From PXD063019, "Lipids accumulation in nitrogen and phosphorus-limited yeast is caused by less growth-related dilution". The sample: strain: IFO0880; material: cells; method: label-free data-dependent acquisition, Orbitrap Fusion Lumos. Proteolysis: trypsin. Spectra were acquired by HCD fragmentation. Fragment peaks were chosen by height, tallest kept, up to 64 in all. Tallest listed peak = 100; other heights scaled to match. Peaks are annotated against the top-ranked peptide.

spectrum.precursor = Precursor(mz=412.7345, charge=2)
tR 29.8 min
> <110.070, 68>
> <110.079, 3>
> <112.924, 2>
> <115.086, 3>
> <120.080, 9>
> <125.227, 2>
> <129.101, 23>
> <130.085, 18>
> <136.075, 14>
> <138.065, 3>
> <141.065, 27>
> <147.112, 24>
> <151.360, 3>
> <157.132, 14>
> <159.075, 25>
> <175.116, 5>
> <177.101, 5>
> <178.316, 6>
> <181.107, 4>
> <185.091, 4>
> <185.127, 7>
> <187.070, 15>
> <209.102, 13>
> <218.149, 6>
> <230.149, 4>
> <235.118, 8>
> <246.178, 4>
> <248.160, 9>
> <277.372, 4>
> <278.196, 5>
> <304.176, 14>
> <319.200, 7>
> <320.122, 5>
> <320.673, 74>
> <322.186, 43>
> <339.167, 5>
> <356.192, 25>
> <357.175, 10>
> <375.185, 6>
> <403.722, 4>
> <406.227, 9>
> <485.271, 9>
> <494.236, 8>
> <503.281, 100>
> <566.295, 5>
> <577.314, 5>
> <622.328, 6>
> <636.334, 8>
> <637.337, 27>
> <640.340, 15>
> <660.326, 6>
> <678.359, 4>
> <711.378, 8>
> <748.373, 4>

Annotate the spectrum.
110.070: immonium H, 129.101: y1-H2O, 130.085: y1-NH3, 141.065: internal SA-H2O, 147.112: y1, 157.132: a2, 159.075: internal SA, 181.107: internal AH-CO, 185.091: internal PS, 185.127: b2, 209.102: internal AH, 230.149: y2-H2O, 235.118: internal HP, 248.160: y2, 304.176: b3-H2O, 319.200: y3, 320.673: y6++, 322.186: b3, 356.192: y7++, 357.175: internal PSAT, 403.722: parent-H2O++, 406.227: y4, 485.271: y5-H2O, 503.281: y5, 577.314: b6, 622.328: y6-H2O, 640.340: y6, 678.359: b7, 711.378: y7

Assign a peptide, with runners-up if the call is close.
LAHPSATK, 0.99

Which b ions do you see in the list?
b2, b3, b6 and b7.

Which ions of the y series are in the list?
y1, y2, y3, y4, y5, y6 and y7.

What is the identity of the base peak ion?
The peak at m/z 503.281 belongs to y5, i.e. the last 5 residues (PSATK), charge 1+.